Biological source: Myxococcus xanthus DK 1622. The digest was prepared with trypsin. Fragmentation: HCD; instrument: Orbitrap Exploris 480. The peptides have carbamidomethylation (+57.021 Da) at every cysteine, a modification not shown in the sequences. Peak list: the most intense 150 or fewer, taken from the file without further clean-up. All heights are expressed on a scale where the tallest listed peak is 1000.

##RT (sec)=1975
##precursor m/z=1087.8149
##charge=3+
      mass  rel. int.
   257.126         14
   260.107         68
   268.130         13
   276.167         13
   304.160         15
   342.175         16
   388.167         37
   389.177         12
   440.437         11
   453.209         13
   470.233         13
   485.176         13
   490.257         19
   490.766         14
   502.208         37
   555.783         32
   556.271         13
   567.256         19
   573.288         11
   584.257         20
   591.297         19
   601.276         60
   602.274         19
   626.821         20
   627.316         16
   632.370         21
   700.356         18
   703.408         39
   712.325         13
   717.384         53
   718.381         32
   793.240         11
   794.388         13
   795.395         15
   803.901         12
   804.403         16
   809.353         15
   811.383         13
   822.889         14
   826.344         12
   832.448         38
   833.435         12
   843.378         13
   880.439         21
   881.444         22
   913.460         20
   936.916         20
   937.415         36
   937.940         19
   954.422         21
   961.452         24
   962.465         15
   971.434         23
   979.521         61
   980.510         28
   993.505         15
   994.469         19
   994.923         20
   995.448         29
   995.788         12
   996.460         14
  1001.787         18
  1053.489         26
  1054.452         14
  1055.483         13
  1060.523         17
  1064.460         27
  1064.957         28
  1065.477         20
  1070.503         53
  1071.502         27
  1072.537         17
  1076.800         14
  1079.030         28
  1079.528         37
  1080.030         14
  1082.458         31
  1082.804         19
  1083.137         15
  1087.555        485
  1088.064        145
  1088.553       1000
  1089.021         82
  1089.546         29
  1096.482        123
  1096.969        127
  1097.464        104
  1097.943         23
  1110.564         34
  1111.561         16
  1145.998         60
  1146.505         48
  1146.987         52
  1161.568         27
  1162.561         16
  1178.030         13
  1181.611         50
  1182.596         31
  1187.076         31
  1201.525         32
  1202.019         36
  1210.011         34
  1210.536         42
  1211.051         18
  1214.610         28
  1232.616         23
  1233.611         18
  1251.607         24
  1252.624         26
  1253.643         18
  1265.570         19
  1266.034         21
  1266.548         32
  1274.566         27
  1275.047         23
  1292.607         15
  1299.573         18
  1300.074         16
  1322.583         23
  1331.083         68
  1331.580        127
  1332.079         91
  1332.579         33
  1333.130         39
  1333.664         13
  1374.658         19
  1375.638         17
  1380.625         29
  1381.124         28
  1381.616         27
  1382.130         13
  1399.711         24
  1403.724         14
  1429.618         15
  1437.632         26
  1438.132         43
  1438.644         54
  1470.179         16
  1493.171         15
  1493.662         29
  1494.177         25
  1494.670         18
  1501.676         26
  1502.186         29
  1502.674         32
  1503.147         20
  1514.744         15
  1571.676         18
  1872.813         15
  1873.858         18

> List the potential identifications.
MQQNVNQQVGM(ox)DGGDEDFAAMFEASLKER, probability 99%

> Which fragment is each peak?
m/z 257.126: internal-QQ
m/z 260.107: b2
m/z 304.160: y2
m/z 342.175: internal-QNV
m/z 388.167: b3
m/z 470.233: internal-QQNV
m/z 485.176: b4-NH3
m/z 490.257: y8^2+
m/z 502.208: b4
m/z 555.783: y9^2+
m/z 584.257: b5-NH3
m/z 591.297: y10^2+
m/z 601.276: b5
m/z 602.274: b5 isotope
m/z 626.821: y11^2+
m/z 627.316: y11^2+ isotope
m/z 632.370: y5
m/z 700.356: y12^2+
m/z 703.408: y6
m/z 826.344: b7-NH3
m/z 832.448: y7
m/z 843.378: b7
m/z 936.916: y17^2+
m/z 937.415: y17^2+ isotope
m/z 954.422: b8-NH3
m/z 971.434: b8
m/z 979.521: y8
m/z 1053.489: b9-NH3
m/z 1064.460: y20-CH4SO^2+
m/z 1064.957: y20-CH4SO^2+ isotope
m/z 1070.503: b9
m/z 1071.502: b9 isotope
m/z 1096.482: y20^2+
m/z 1110.564: y9
m/z 1111.561: y9 isotope
m/z 1145.998: y21^2+
m/z 1146.505: y21^2+ isotope
m/z 1178.030: y22-CH4SO^2+
m/z 1181.611: y10
m/z 1201.525: y22-NH3^2+
m/z 1202.019: y22-NH3^2+ isotope
m/z 1210.011: y22^2+
m/z 1252.624: y11
m/z 1265.570: y23-NH3^2+
m/z 1274.566: b11
m/z 1322.583: y24-NH3^2+
m/z 1331.083: y24^2+
m/z 1331.580: y24^2+ isotope
m/z 1332.079: y24^2+ 2nd isotope
m/z 1332.579: y24^2+ 3rd isotope
m/z 1380.625: y25^2+
m/z 1381.124: y25^2+ isotope
m/z 1381.616: y25^2+ 2nd isotope
m/z 1399.711: y12
m/z 1437.632: y26^2+
m/z 1438.132: y26^2+ isotope
m/z 1438.644: y26^2+ 2nd isotope
m/z 1493.171: y27-NH3^2+
m/z 1493.662: y27-NH3^2+ isotope
m/z 1501.676: y27^2+
m/z 1502.186: y27^2+ isotope
m/z 1514.744: y13
m/z 1872.813: y17